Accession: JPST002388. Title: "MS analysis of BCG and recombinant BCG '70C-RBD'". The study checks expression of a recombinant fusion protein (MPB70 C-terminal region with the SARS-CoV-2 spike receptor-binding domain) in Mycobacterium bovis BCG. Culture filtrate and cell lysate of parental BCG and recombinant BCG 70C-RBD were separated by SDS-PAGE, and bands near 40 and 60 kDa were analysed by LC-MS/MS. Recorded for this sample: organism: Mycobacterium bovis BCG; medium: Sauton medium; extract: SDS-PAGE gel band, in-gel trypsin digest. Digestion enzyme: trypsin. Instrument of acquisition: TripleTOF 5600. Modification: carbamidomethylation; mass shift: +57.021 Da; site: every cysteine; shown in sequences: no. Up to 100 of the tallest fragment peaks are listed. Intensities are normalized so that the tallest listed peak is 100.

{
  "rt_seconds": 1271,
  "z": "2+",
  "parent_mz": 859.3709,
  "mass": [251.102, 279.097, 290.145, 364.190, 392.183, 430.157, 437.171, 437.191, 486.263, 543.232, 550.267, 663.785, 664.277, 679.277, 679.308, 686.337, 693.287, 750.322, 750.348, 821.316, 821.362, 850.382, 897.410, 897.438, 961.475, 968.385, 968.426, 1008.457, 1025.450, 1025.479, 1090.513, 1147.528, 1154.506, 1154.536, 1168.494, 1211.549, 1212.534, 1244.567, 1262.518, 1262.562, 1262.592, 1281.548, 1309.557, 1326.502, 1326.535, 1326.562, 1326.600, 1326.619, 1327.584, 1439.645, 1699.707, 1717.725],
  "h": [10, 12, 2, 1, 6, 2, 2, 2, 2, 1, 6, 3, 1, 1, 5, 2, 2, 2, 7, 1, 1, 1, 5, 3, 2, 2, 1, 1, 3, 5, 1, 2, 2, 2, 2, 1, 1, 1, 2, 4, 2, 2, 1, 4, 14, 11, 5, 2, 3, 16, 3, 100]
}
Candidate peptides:
* DYIN(deam)GEQFAELM(ox)DR (highly likely)
Modifications: deamidation on N4 and oxidation on M12; Error: -1.7 ppm; Share of listed intensity explained: 82%; Backbone bonds with an ion: 11 of 13; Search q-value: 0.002; Order not shown by the fragments: D1-Y2, D13-R14
Peak annotations: 1717.725 (prec), 1439.645 (y12), 279.097 (b2), 1326.562 (y11), 251.102 (a2), 750.348 (y6), 550.267 (y4), 392.183 (b3), 897.410 (y7), 1025.479 (y8), 679.308 (y5), 1262.562 (y11-CH4SO), 663.785 (y11++), 1327.584 (y11 13C), 961.475 (y8-CH4SO), 430.157 (N(deam)GEQ internal), 1154.506 (y9), 968.385 (b8), 686.337 (y6-CH4SO), 1281.548 (b11), 437.191 (y3), 1168.494 (b10), 1147.528 (y10-CH4SO), 693.287 (b6), 290.145 (y2), 486.263 (y4-CH4SO), 1211.549 (y10), 1212.534 (y10 13C), 1309.557 (y11-NH3), 1090.513 (y9-CH4SO), 821.316 (b7), 850.382 (prec-H2O++), 664.277 (y11++ 13C), 364.190 (a3), 1008.457 (y8-NH3)